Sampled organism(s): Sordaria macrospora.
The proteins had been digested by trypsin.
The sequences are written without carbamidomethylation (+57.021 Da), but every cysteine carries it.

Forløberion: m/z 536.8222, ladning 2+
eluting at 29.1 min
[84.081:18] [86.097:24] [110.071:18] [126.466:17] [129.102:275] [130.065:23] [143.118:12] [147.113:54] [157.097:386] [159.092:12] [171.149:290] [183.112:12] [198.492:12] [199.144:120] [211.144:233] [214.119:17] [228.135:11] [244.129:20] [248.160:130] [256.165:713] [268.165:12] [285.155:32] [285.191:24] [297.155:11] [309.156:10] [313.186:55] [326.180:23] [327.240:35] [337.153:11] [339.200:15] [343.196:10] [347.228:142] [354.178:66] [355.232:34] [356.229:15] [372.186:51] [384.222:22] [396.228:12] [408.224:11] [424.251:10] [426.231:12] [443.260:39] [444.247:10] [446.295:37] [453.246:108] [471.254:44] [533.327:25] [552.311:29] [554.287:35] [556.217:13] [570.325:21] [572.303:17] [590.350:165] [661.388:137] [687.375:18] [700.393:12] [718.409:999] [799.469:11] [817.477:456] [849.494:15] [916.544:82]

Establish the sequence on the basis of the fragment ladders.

At charge 2+, a precursor m/z of 536.8222 gives a neutral mass of 1071.630 Da.

y fragments, read from the C-terminus, starting with one water and one proton (19.018):
y1 147.113: +128.095 = K
y2 248.160: +101.047 = T
y3 347.228: +99.068 = V
y4 446.295: +99.067 = V
y5 533.327: +87.032 = S
y6 590.350: +57.023 = G
y7 661.388: +71.038 = A
y8 718.409: +57.021 = G
y9 817.477: +99.068 = V
y10 916.544: +99.067 = V
Beyond the last y ion, up to the whole peptide (MH+): 156.09 = maybe R, or G + V; order not shown

b fragments, read from the N-terminus, starting with one proton (1.007):
b ion 157.097: +156.090 = maybe R, or G + V; order not shown
b ion 256.165: +99.068 = V
b ion 355.232: +99.067 = V

Putting the steps together: [156.090 Da]VVGAGSVVTK. This is not a full sequence.

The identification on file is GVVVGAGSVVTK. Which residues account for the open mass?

GV weighs 156.090, for the gap of 156.090.
The whole peptide comes to 1071.629 Da, against 1071.630 measured.

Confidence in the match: 99%
Matched peaks: y1 +K = 147.113; y2 +T = 248.160; y3 +V = 347.228; y4 +V = 446.295; y5 +S = 533.327; y6 +G = 590.350; y7 +A = 661.388; y8 +G = 718.409; y9 +V = 817.477; y10 +V = 916.544; b2 +GV = 157.097; b3 +V = 256.165; b4 +V = 355.232; y8-H2O = 700.393; y9-H2O = 799.469; a2 = 129.102; a4 = 327.240; int VV-CO = 171.149; int VV = 199.144; int VGA = 228.135; int GSV = 244.129; int VGAG = 285.155; int GSVV = 343.196; imm K-NH3 = 84.081